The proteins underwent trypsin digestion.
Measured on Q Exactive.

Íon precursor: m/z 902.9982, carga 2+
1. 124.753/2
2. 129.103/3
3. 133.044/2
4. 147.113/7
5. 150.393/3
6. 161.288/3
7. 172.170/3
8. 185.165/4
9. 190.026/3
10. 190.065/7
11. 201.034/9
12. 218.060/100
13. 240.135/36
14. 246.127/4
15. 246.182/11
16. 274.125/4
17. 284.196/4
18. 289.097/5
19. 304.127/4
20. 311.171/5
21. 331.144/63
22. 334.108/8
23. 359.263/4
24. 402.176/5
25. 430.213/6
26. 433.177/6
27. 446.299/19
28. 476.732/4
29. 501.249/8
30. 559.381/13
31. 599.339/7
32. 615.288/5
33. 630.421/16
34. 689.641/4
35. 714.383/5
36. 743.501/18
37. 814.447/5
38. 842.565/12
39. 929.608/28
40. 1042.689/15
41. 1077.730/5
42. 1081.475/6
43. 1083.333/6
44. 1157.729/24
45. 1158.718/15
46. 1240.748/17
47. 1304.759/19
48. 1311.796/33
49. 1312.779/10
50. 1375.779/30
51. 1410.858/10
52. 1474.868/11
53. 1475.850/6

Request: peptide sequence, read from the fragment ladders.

Precursor at m/z 902.9982 and 2+, hence neutral mass 1803.982 Da.

From the C-terminus, the y series, with water plus one proton (19.018) as its origin:
y1 147.113: +128.095 = K
y2 246.182: +99.069 = V
y3 359.263: +113.081 = L/I
y4 446.299: +87.036 = S
y5 559.381: +113.082 = L/I
y6 630.421: +71.040 = A
y7 743.501: +113.080 = L/I
y8 842.565: +99.064 = V
y9 929.608: +87.043 = S
y10 1042.689: +113.081 = L/I
y11 1157.729: +115.040 = D
y12 1304.759: +147.030 = M(+15.99)
y13 1375.779: +71.020 = A
Mass difference, last y ion to MH+: 429.21 = a gap, not read here

b ions: N-terminus first, starting mass one proton (1.007):
b2 218.060: +217.053 = a gap that fits C(+57.02) + G (order open)
b3 331.144: +113.084 = L/I
b4 430.213: +99.069 = V
b5 501.249: +71.036 = A

From these steps alone: [gap 217.053]LVAM(+15.99)DLSVLALSLVK. L is written for L/I.

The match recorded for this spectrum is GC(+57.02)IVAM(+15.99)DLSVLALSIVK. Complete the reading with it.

The gap of 217.053 is GC(+57.02), calculated 217.052.
Calculated mass 1803.984 Da; observed 1803.982 Da.

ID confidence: 99%
What each peak is: 129.103 (y1-H2O); 133.044 (Imm-C(cam)); 147.113 (y1); 190.065 (a2); 218.060 (b2); 246.182 (y2); 284.196 (int IVA); 331.144 (b3); 334.108 (int AM(+15.99)D); 359.263 (y3); 430.213 (b4); 433.177 (int VAM(+15.99)D); 446.299 (y4); 501.249 (b5); 559.381 (y5); 630.421 (y6); 743.501 (y7); 842.565 (y8); 929.608 (y9); 1042.689 (y10); 1157.729 (y11); 1240.748 (y12-CH4SO); 1304.759 (y12); 1311.796 (y13-CH4SO); 1375.779 (y13); 1410.858 (y14-CH4SO); 1474.868 (y14)